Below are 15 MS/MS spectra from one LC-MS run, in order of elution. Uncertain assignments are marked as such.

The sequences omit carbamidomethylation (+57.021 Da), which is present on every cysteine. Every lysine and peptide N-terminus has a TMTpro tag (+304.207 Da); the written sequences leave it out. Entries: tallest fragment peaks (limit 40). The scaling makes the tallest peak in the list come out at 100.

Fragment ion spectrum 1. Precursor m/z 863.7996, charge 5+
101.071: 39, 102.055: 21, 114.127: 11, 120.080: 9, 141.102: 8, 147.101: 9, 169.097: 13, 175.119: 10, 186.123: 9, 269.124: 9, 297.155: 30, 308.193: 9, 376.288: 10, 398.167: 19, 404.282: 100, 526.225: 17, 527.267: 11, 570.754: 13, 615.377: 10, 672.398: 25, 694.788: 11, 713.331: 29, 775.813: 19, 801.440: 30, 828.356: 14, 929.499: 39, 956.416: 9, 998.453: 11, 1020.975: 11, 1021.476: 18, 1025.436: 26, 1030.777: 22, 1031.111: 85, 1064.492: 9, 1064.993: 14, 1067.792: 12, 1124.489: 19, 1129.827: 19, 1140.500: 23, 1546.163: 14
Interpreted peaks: 175.119 -> y1 | 527.267 -> y5 | 713.331 -> y7 | 828.356 -> y8 | 956.416 -> y9 | 1140.500 -> y11 | 570.754 -> y11²⁺ | 1020.975 -> y20²⁺ | 1064.492 -> y21²⁺ | 1030.777 -> y28³⁺ | 404.282 -> b1 | 615.377 -> b4 | 672.398 -> b5 | 801.440 -> b6 | 929.499 -> b7 | 1025.436 -> y10-H2O | 376.288 -> a1 | 141.102 -> PA-CO internal | 169.097 -> PA internal | 269.124 -> PNG internal | 297.155 -> QPA internal | 398.167 -> PGGGE internal | 526.225 -> PGGGEQ internal | 101.071 -> Imm-Q | 102.055 -> Imm-E | 120.080 -> Imm-F | 1021.476 -> y20²⁺ iso1 | 1064.993 -> y21²⁺ iso1
Candidates, best first:
1. VPGGGEQPAQPNGWQY[Phospho]HSPSRPGSTAFPSQDGETGGHR	0.75
2. VPGGGEQPAQPNGWQYHS[Phospho]PSRPGSTAFPSQDGETGGHR	0.10
The fragments leave the site open.

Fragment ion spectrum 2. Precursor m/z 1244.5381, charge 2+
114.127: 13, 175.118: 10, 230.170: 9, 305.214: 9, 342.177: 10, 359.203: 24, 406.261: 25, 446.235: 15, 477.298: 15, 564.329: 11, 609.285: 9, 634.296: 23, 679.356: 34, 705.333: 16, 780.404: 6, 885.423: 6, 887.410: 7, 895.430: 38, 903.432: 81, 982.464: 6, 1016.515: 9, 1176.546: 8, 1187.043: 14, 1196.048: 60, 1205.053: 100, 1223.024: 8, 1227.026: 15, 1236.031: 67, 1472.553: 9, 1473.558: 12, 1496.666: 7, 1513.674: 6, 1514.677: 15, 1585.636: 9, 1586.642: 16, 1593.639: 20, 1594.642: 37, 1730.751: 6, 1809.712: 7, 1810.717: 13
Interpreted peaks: 175.118 -> y1 | 359.203 -> y3 | 446.235 -> y4 | 634.296 -> y6 | 705.333 -> y7 | 903.432 -> y9 | 1016.515 -> y10 | 1176.546 -> y11 | 1593.639 -> y14 | 1809.712 -> y16 | 406.261 -> b1 | 477.298 -> b2 | 564.329 -> b3 | 679.356 -> b4 | 780.404 -> b5 | 895.430 -> b6 | 982.464 -> b7 | 1472.553 -> b10 | 1585.636 -> b11 | 342.177 -> y3-NH3 | 885.423 -> y9-H2O | 1236.031 -> prec-NH3²⁺ | 305.214 -> whole tag | 1473.558 -> b10 iso1 | 1586.642 -> b11 iso1 | 1594.642 -> y14 iso1 | 1810.717 -> y16 iso1
Candidates, best first:
1. TASDTDSSY[Phospho]CIPTAGMSPSR	0.98
Modifications: phosphorylation on Y9; Chemical formula: C92[13C]7H160N25[15N]2O41PS2; Residues whose order the peaks leave open: S8-Y9, P12-T13, G15-M16, P18-S19

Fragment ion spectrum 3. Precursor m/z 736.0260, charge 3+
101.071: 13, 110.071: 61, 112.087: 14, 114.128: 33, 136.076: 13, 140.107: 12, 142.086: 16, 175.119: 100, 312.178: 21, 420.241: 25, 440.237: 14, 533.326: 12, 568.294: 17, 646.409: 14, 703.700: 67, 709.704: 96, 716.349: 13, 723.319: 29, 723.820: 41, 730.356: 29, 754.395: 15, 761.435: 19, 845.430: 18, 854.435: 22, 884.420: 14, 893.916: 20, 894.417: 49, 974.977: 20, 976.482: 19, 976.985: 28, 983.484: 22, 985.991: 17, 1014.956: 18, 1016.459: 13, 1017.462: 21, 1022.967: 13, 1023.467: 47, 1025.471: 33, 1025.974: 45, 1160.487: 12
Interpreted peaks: 175.119 -> y1 | 312.178 -> y2 | 440.237 -> y3 | 568.294 -> y4 | 754.395 -> y6 | 1160.487 -> y8 | 723.319 -> y10²⁺ | 893.916 -> y13²⁺ | 420.241 -> b1 | 533.326 -> b2 | 646.409 -> b3 | 761.435 -> b4 | 730.356 -> prec-NH3³⁺ | 101.071 -> Imm-Q | 110.071 -> Imm-H | 112.087 -> Imm-R-NH3 | 136.076 -> Imm-Y | 723.820 -> y10²⁺ iso1
Candidates, best first:
1. DILDREYY[Phospho]SVQQHR	0.65
2. DILDREY[Phospho]YSVQQHR	0.35
The fragments leave the site open.

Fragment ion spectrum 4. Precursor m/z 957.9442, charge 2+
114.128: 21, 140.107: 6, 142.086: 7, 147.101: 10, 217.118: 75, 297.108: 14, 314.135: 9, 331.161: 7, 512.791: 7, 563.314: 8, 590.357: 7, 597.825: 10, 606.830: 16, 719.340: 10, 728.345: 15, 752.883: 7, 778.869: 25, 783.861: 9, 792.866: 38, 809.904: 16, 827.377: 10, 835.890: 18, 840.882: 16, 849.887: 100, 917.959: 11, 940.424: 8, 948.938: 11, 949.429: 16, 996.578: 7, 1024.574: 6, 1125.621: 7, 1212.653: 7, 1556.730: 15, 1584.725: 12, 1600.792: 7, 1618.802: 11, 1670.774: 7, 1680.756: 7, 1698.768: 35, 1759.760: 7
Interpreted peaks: 217.118 -> y2 | 331.161 -> y3 | 590.357 -> b2 | 1024.574 -> b6 | 512.791 -> b6²⁺ | 1125.621 -> b7 | 563.314 -> b7²⁺ | 1212.653 -> b8 | 606.830 -> b8²⁺ | 728.345 -> b9²⁺ | 1584.725 -> b10 | 792.866 -> b10²⁺ | 1698.768 -> b11 | 849.887 -> b11²⁺ | 314.135 -> y3-NH3 | 597.825 -> b8-H2O²⁺ | 719.340 -> b9-H2O²⁺ | 783.861 -> b10-H2O²⁺ | 1680.756 -> b11-H2O | 840.882 -> b11-H2O²⁺ | 996.578 -> a6 | 1556.730 -> a10 | 1670.774 -> a11 | 948.938 -> prec-H2O²⁺ | 949.429 -> prec-NH3²⁺
Candidates, best first:
1. ERLSSFTSY[Phospho]ENPT	0.99
Modifications: phosphorylation on Y9; Chemical formula: C74[13C]7H125N18[15N]2O31P; Residues whose order the peaks leave open: E1-R2, L3-F6, P12-T13

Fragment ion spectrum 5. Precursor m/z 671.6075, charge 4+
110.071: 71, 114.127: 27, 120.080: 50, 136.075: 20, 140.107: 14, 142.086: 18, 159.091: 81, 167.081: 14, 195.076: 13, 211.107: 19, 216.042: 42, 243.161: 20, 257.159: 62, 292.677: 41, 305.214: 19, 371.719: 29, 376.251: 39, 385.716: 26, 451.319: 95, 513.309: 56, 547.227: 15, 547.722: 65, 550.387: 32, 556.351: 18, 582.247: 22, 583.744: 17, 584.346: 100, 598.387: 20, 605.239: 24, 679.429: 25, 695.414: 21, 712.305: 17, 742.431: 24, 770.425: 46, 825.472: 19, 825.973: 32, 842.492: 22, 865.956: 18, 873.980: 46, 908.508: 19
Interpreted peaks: 451.319 -> y1 | 550.387 -> y2 | 679.429 -> y3 | 842.492 -> y4 | 695.414 -> y6²⁺ | 825.472 -> y8²⁺ | 376.251 -> b1 | 513.309 -> b2 | 257.159 -> b2²⁺ | 584.346 -> b3 | 292.677 -> b3²⁺ | 770.425 -> b4 | 385.716 -> b4²⁺ | 908.508 -> y10-H3PO4²⁺ | 556.351 -> a3 | 742.431 -> a4 | 110.071 -> Imm-H | 136.075 -> Imm-Y | 159.091 -> Imm-W | 305.214 -> whole tag | 825.973 -> y8²⁺ iso1
Candidates, best first:
1. AHAWPS[Phospho]PYKDYEVK	0.90
2. AHAWPSPY[Phospho]KDYEVK	0.05
The fragments leave the site open.
Modifications: phosphorylation on S6; Chemical formula: C104[13C]21H187N22[15N]6O34P; Residues whose order the peaks leave open: P5-S6, P7-Y8, K9-D10

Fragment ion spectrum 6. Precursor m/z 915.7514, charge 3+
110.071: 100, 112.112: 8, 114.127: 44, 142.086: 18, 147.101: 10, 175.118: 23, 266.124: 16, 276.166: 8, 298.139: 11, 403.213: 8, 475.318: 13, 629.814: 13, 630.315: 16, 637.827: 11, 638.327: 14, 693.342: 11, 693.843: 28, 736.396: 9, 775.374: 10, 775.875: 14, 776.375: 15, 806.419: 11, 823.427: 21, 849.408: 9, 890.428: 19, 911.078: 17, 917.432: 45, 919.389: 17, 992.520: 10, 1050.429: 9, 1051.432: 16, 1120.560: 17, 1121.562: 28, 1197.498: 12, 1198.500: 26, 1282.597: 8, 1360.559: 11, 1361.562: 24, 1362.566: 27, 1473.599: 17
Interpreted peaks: 175.118 -> y1 | 276.166 -> y2 | 919.389 -> y7 | 1050.429 -> y8 | 1197.498 -> y9 | 1360.559 -> y10 | 475.318 -> b2 | 736.396 -> b4 | 823.427 -> b5 | 1120.560 -> b8 | 693.342 -> b10²⁺ | 298.139 -> PAE internal | 110.071 -> Imm-H
Candidates, best first:
1. GLCTSPAEHQYFMTEY[Phospho]VATR	0.99
Modifications: phosphorylation on Y16; Chemical formula: C111[13C]7H179N28[15N]2O39PS2; Residues whose order the peaks leave open: G1-L2, C3-T4, P6-E8, H9-Q10, T14-A18

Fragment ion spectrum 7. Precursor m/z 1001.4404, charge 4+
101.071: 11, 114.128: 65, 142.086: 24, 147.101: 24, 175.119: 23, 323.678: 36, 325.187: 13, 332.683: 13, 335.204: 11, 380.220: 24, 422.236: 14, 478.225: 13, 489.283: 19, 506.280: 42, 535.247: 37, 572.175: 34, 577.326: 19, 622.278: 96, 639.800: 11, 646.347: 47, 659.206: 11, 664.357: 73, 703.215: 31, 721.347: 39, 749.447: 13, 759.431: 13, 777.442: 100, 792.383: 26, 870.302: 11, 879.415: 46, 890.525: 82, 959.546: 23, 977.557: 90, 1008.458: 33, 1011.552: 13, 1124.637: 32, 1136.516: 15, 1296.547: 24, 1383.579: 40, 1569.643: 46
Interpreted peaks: 175.119 -> y1 | 478.225 -> y4 | 535.247 -> y5 | 622.278 -> y6 | 721.347 -> y7 | 792.383 -> y8 | 879.415 -> y9 | 1008.458 -> y10 | 1136.516 -> y11 | 1296.547 -> y12 | 1383.579 -> y13 | 1569.643 -> y15 | 577.326 -> b3 | 664.357 -> b4 | 777.442 -> b5 | 890.525 -> b6 | 977.557 -> b7 | 646.347 -> b4-H2O | 759.431 -> b5-H2O | 959.546 -> b7-H2O | 749.447 -> a5 | 572.175 -> PSSGY[Phospho] internal | 703.215 -> PSSGY[Phospho]M internal | 101.071 -> Imm-Q
Candidates, best first:
1. GSQSLLSPSSGY[Phospho]MPMNQGNLGESCQESAVSGSSER	0.40
2. GSQSLLSPS[Phospho]SGYMPMNQGNLGESCQESAVSGSSER	0.30
3. GSQSLLSPSS[Phospho]GYMPMNQGNLGESCQESAVSGSSER	0.30
The fragments leave the site open.

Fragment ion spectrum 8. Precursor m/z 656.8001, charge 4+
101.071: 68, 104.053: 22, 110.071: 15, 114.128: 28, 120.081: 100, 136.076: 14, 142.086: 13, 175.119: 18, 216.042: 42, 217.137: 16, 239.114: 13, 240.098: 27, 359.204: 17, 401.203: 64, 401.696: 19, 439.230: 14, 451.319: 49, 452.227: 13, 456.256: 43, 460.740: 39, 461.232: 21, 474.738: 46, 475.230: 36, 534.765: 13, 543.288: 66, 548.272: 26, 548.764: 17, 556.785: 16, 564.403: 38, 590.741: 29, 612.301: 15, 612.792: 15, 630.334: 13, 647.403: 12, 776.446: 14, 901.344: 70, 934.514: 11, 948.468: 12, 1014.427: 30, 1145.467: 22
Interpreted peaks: 175.119 -> y1 | 359.204 -> y3 | 456.256 -> y4 | 543.288 -> y5 | 901.344 -> y7 | 1014.427 -> y8 | 1145.467 -> y9 | 630.334 -> b3 | 401.203 -> b5²⁺ | 948.468 -> b6 | 474.738 -> b6²⁺ | 548.272 -> b7²⁺ | 612.301 -> b8²⁺ | 439.230 -> y4-NH3 | 101.071 -> Imm-Q | 104.053 -> Imm-M | 110.071 -> Imm-H | 120.081 -> Imm-F | 136.076 -> Imm-Y | 216.042 -> Imm-Y(ph)
Candidates, best first:
1. HGMNGFFQQQMIY[Phospho]DSPPSR	0.99
Modifications: phosphorylation on Y13; Chemical formula: C106[13C]7H168N29[15N]2O35PS2; Residues whose order the peaks leave open: H1-M3, N4-G5, Y13-D14, P17-S18

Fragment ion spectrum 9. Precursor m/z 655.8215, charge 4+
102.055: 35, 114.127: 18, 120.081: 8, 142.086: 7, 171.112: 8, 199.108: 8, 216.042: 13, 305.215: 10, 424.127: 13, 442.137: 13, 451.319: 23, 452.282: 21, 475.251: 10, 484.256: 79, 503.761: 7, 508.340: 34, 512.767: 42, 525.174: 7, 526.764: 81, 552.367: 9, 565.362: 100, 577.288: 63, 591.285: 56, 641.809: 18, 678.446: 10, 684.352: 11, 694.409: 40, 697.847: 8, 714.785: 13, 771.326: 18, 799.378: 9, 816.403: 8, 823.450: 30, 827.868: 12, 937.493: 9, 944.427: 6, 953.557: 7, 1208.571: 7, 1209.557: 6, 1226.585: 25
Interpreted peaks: 451.319 -> y1 | 508.340 -> y2 | 678.446 -> y4 | 953.557 -> y7 | 697.847 -> y10²⁺ | 452.282 -> b1 | 565.362 -> b2 | 694.409 -> b3 | 823.450 -> b4 | 937.493 -> b5 | 1226.585 -> b8 | 1208.571 -> b8-H2O | 1209.557 -> b8-NH3 | 424.127 -> PTY[Phospho]-H2O internal | 442.137 -> PTY[Phospho] internal | 102.055 -> Imm-E | 120.081 -> Imm-F | 216.042 -> Imm-Y(ph) | 305.215 -> whole tag
Candidates, best first:
1. FLEENSSDPTY[Phospho]TSSLGGK	0.85
2. FLEENSSDPT[Phospho]YTSSLGGK	0.10
The fragments leave the site open.
Modifications: phosphorylation on Y11; Chemical formula: C99[13C]14H177N22[15N]4O42P; Residues whose order the peaks leave open: S6-D8, P9-Y11, T12-S14, L15-G16

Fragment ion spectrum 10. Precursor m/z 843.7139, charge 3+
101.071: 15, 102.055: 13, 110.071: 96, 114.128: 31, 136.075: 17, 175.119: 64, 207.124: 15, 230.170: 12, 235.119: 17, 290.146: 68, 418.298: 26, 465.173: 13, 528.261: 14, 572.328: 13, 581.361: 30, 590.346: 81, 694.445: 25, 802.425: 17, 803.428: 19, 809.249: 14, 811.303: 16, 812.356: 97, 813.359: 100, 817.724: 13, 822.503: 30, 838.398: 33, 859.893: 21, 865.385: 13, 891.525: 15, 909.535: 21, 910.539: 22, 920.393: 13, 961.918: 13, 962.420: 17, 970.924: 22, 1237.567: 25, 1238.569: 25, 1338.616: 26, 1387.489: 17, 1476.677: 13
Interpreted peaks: 175.119 -> y1 | 290.146 -> y2 | 812.356 -> y6 | 418.298 -> b1 | 581.361 -> b2 | 694.445 -> b3 | 822.503 -> b4 | 909.535 -> b5 | 572.328 -> b7²⁺ | 891.525 -> b5-H2O | 207.124 -> PH-CO internal | 235.119 -> PH internal | 809.249 -> PHSY[Phospho]ED internal | 101.071 -> Imm-Q | 102.055 -> Imm-E | 110.071 -> Imm-H | 136.075 -> Imm-Y | 813.359 -> y6 iso1 | 910.539 -> b5 iso1
Candidates, best first:
1. LYLQSPHSY[Phospho]EDPYFDDR	0.95
Modifications: phosphorylation on Y9; Chemical formula: C106[13C]7H159N24[15N]2O38P; Residues whose order the peaks leave open: P6-H7, S8-D11, P12-D15

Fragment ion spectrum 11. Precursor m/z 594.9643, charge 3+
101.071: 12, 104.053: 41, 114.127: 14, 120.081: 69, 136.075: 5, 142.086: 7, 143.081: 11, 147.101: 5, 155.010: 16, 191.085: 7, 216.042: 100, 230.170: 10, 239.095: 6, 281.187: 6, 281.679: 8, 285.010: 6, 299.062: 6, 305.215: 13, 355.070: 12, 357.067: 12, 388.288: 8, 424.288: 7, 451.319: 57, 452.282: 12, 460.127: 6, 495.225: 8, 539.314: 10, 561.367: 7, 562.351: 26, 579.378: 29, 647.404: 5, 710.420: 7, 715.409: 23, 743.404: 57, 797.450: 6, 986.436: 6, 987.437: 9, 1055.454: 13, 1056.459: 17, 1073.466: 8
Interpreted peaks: 451.319 -> y1 | 579.378 -> y2 | 710.420 -> y3 | 797.450 -> y4 | 452.282 -> b1 | 539.314 -> b2 | 743.404 -> b4 | 986.436 -> b5 | 1073.466 -> b6 | 561.367 -> y2-H2O | 562.351 -> y2-NH3 | 281.679 -> y2-NH3²⁺ | 1055.454 -> b6-H2O | 424.288 -> a1 | 715.409 -> a4 | 101.071 -> Imm-Q | 104.053 -> Imm-M | 120.081 -> Imm-F | 136.075 -> Imm-Y | 216.042 -> Imm-Y(ph) | 305.215 -> whole tag
Candidates, best first:
1. FSGFY[Phospho]SMQK	0.99
Modifications: phosphorylation on Y5; Chemical formula: C67[13C]14H122N13[15N]4O23PS; Residues whose order the peaks leave open: G3-F4

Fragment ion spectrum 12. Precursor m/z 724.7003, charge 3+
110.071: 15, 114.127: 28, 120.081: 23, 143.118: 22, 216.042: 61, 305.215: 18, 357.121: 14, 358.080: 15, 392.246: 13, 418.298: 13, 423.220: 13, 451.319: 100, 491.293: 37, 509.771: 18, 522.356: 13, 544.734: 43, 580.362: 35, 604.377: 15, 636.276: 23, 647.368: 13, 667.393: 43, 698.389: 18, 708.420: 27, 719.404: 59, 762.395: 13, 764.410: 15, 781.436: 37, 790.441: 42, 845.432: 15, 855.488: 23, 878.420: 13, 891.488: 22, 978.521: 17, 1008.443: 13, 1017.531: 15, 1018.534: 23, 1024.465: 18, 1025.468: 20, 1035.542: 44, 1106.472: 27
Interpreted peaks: 451.319 -> y1 | 580.362 -> y2 | 667.393 -> y3 | 781.436 -> y4 | 1024.465 -> y5 | 491.293 -> b1 | 604.377 -> b2 | 719.404 -> b3 | 790.441 -> b4 | 891.488 -> b5 | 978.521 -> b6 | 1035.542 -> b7 | 764.410 -> y4-NH3 | 1017.531 -> b7-H2O | 357.121 -> IY[Phospho] internal | 358.080 -> Y[Phospho]N internal | 216.042 -> Imm-Y(ph) | 305.215 -> whole tag | 1025.468 -> y5 iso1
Candidates, best first:
1. WIDATSGIY[Phospho]NSEK	0.99
Modifications: phosphorylation on Y9; Chemical formula: C82[13C]14H149N18[15N]4O32P; Residues whose order the peaks leave open: none

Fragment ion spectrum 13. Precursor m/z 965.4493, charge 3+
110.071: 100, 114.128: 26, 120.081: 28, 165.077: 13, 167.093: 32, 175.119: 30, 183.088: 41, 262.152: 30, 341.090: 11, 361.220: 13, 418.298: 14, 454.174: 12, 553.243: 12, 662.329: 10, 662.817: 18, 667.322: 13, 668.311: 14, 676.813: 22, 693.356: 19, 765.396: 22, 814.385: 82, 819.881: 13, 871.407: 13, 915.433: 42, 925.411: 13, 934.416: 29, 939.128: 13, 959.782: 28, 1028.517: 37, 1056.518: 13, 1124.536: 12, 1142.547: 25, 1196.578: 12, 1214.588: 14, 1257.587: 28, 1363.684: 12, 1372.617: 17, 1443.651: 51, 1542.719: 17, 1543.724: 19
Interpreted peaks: 814.385 -> b3 | 915.433 -> b4 | 1028.517 -> b5 | 1142.547 -> b6 | 925.411 -> y13-NH3²⁺ | 1124.536 -> b6-H2O | 959.782 -> prec-NH3³⁺
Candidates, best first:
1. WCYTLNIQDGEATCY[Phospho]SPK	0.30
2. WCYTLNIQDGEATCYS[Phospho]PK	0.25
3. LSVM[Oxidation]EEDQACAMESRRFEETR	0.05

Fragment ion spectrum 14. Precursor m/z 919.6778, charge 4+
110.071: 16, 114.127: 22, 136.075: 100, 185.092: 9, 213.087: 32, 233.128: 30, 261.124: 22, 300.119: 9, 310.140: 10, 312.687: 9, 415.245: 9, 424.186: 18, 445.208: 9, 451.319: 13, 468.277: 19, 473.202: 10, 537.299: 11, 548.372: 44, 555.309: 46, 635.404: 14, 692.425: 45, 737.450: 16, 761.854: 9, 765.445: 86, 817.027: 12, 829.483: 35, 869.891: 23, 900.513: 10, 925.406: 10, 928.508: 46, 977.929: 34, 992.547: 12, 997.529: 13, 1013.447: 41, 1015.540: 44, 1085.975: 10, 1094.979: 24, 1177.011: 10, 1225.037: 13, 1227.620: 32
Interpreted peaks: 451.319 -> y1 | 548.372 -> y2 | 635.404 -> y3 | 692.425 -> y4 | 829.483 -> y5 | 415.245 -> y5²⁺ | 992.547 -> y6 | 761.854 -> y9²⁺ | 869.891 -> y11²⁺ | 977.929 -> y13²⁺ | 1013.447 -> y14²⁺ | 1094.979 -> y15²⁺ | 1225.037 -> y17²⁺ | 817.027 -> y17³⁺ | 468.277 -> b1 | 555.309 -> b2 | 765.445 -> b4 | 928.508 -> b5 | 1015.540 -> b6 | 1227.620 -> b8 | 925.406 -> y12-H2O²⁺ | 1085.975 -> y15-H2O²⁺ | 537.299 -> b2-H2O | 997.529 -> b6-H2O | 737.450 -> a4 | 900.513 -> a5 | 185.092 -> SP internal | 213.087 -> PD internal | 233.128 -> PY-CO internal | 261.124 -> PY internal | 300.119 -> SPD internal | 310.140 -> PDP internal | 424.186 -> PYY internal | 473.202 -> PDPY internal | 110.071 -> Imm-H | 136.075 -> Imm-Y
Candidates, best first:
1. YSPIYSPDPYYASESEY[Phospho]WTYHGSPK	0.95
Modifications: phosphorylation on Y17; Chemical formula: C157[13C]14H234N31[15N]4O53P; Residues whose order the peaks leave open: P3-I4, P7-D8, P9-Y10, S13-E14, S15-E16, Y17-T19

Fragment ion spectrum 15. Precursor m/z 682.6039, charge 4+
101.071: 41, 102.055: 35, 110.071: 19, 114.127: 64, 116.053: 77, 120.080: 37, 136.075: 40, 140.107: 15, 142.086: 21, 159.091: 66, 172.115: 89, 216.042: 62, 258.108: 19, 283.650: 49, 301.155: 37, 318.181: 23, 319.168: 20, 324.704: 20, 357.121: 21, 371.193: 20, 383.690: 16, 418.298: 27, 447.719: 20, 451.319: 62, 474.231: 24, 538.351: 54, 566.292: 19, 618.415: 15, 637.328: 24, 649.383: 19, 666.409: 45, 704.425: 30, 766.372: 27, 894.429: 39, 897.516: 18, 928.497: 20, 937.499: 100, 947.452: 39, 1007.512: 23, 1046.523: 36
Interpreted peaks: 451.319 -> y1 | 538.351 -> y2 | 666.409 -> y3 | 566.292 -> b2 | 637.328 -> b3 | 766.372 -> b4 | 894.429 -> b5 | 1007.512 -> b6 | 649.383 -> y3-NH3 | 324.704 -> y3-H2O²⁺ | 371.193 -> EQI internal | 101.071 -> Imm-Q | 102.055 -> Imm-E | 136.075 -> Imm-Y | 216.042 -> Imm-Y(ph)
Candidates, best first:
1. NM[Oxidation]AEQIIQEIY[Phospho]SQIQSK	0.95
Modifications: oxidation on M2 and phosphorylation on Y11; Chemical formula: C103[13C]14H194N25[15N]4O40PS; Residues whose order the peaks leave open: N1-M2, I7-I14

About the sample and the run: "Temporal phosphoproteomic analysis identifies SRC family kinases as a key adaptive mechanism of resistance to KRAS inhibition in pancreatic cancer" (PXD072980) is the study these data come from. Taxonomy: Homo sapiens. Conditions of this sample: strain: Panc 04.03; material: pancreatic cancer cells. The sample was digested using trypsin. The fragmentation method was HCD, and the measurements were made on Orbitrap Exploris 480.